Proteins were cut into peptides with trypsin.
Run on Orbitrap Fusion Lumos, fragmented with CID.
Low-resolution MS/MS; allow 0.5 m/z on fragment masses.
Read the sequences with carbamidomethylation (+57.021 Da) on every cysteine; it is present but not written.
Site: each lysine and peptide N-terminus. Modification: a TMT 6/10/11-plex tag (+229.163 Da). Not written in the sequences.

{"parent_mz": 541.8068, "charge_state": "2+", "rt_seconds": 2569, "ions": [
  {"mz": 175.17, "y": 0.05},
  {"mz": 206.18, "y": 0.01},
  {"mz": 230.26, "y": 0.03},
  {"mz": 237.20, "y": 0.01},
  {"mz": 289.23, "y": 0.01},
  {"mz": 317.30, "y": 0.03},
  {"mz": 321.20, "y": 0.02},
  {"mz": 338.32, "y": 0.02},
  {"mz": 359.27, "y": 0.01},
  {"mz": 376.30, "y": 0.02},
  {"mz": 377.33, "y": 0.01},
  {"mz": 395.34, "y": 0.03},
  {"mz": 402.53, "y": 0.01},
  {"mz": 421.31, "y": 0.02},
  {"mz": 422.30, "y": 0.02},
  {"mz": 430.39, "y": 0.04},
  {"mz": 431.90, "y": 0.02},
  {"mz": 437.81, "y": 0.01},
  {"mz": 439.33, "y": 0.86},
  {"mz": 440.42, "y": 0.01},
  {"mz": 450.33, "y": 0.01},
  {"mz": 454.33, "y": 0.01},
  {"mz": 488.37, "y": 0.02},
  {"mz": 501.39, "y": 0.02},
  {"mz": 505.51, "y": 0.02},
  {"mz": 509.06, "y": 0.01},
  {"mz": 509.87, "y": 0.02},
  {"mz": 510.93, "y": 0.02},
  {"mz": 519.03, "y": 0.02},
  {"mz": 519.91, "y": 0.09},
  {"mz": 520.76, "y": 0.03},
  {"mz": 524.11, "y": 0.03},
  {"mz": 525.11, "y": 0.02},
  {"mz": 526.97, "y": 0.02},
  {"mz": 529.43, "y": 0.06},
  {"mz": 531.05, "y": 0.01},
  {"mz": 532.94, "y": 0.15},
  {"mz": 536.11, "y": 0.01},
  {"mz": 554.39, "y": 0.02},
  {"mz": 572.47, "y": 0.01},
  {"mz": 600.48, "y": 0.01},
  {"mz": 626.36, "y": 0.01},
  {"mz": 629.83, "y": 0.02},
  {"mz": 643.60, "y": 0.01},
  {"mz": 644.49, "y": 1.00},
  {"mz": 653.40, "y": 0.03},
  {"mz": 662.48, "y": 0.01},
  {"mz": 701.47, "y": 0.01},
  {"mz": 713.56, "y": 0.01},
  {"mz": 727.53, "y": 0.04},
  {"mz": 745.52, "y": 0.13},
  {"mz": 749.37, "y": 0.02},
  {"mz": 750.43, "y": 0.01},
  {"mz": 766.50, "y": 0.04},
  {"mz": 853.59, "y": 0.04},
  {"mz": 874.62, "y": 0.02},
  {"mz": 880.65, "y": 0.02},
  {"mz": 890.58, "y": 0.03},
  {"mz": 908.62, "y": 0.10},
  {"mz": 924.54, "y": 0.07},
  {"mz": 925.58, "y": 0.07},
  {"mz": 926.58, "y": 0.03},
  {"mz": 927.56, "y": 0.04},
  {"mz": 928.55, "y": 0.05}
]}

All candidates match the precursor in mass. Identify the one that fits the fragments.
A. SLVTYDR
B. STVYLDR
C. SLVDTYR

C

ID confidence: 99%
Assignments:
175.17,y1+
317.30,b1+
321.20,y2-NH3+
338.32,y2+
430.39,b2+
439.33,y3+
440.42,y3+ M+1
529.43,b3+
532.94,precursor-H2O++
644.49,b4+
653.40,y5+
727.53,b5-H2O+
745.52,b5+
766.50,y6+
880.65,a6+
890.58,b6-H2O+
908.62,b6+